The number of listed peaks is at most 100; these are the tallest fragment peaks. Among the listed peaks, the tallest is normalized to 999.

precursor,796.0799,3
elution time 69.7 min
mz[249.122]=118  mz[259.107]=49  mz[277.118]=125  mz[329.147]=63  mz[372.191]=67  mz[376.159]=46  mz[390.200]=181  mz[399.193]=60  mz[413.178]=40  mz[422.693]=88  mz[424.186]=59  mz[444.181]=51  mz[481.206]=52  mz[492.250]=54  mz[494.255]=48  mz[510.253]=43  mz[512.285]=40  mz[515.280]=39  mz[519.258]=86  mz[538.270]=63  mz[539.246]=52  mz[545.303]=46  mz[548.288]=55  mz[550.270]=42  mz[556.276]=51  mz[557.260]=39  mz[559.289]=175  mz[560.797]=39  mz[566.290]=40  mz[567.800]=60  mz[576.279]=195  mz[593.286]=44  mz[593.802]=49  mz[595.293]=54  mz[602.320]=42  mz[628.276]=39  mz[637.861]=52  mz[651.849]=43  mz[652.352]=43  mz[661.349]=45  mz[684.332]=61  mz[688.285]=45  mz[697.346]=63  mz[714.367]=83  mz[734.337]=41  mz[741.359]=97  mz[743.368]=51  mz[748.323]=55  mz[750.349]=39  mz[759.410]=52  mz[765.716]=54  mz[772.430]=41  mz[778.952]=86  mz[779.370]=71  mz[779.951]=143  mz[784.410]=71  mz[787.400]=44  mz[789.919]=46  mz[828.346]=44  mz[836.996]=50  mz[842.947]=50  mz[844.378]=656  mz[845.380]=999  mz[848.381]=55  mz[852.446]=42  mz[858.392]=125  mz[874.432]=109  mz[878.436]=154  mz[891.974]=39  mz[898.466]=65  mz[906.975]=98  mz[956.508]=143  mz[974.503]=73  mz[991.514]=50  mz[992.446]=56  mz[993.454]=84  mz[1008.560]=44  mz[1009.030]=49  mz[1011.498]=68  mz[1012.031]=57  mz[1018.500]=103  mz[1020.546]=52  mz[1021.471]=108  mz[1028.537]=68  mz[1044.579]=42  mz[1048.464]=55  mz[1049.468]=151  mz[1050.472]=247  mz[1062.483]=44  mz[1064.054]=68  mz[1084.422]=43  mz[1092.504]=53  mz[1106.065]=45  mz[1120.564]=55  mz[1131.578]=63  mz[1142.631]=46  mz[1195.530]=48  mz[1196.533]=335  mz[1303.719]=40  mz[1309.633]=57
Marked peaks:
- 399.193: y_3 +N[+0.9840]HK
- 512.285: y_4 +I
- 772.430: y_6 +FI
- 515.280: y_8²⁺ +QE
- 1142.631: y_9 +I
- 842.947: y_14²⁺
- 906.975: y_15²⁺ +Q
- 956.508: y_16²⁺ +V
- 1020.546: y_17²⁺ +Q
- 1064.054: y_18²⁺ +S
- 874.432: b_9
- 1120.564: b_20²⁺
- 898.466: y_15-NH3²⁺
- 1012.031: y_17-NH3²⁺
- 1106.065: y_19-NH3²⁺
- 329.147: b_4-H2O
- 556.276: b_6-H2O
- 557.260: b_6-NH3
- 684.332: b_7-H2O
Candidates: {"GTTSQVQTAEQLIQEFIIN[+0.9840]HK": "85%"}
Modified residues: deamidation on N19
Theoretical neutral mass: 2385.2176 Da
Share of listed intensity explained: 14%
Backbone bonds with an ion: 12 of 20
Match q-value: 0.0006
Protein: RNA-binding KH domain-containing protein PEPPER (PEP, Q9SZH4)
Neutral mass: 2385.218 Da
Order not fixed by the main ion series: G1-T3, T8-A9, E10-L12, Q14-E15, F16-I17, N19-H20

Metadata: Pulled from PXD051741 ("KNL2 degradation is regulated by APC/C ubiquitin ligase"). Taxon: Arabidopsis thaliana. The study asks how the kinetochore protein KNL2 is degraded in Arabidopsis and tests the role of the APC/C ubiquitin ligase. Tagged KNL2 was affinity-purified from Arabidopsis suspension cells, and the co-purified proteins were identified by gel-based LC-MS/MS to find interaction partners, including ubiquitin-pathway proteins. Experimental condition: extract: IgG bead affinity purification, in-gel tryptic digest. The digest was prepared with trypsin. Instrument | maXis.